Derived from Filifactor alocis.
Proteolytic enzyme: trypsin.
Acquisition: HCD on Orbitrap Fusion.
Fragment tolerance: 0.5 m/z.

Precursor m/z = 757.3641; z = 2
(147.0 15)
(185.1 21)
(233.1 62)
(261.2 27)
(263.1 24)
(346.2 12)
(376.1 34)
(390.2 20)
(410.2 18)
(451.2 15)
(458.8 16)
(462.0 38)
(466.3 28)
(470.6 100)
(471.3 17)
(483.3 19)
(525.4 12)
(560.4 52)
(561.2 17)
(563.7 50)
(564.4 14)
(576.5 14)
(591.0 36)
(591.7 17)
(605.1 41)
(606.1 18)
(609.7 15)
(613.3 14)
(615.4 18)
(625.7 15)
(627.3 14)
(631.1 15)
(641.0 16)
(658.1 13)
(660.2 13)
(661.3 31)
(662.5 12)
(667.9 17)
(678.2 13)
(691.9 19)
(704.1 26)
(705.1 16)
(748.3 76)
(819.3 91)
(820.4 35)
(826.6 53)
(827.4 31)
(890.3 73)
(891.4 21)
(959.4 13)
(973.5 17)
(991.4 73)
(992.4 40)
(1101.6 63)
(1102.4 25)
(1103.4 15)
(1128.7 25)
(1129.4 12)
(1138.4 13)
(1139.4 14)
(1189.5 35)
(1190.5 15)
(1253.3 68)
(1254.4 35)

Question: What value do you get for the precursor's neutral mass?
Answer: 1512.714 Da, which is the difference m/z − 1.00728 multiplied by 2.

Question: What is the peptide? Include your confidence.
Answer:
* IFDM(ox)TAASTGLNEK (confident, 99%)

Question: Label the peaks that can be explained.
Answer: y(1) 147.0; a(2) 233.1; b(2) 261.2; b(3) 376.1; y(3) 390.2; y(8)++ 410.2; y(5) 560.4; y(5) isotope 561.2; y(12)++ 627.3; y(6) 661.3; y(13)-H2O++ 691.9; y(8) 819.3; y(8) isotope 820.4; y(9) 890.3; y(9) isotope 891.4; y(10) 991.4; y(10) isotope 992.4; y(11) 1138.4; y(12) 1253.3; y(12) isotope 1254.4

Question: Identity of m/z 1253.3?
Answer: The signal at m/z 1253.3 is annotated y(12): the last 12 residues (DMTAASTGLNEK), charge 1+.

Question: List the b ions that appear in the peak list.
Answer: b2 and b3.

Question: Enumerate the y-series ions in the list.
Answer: y1, y3, y5, y6, y8, y9, y10, y11 and y12.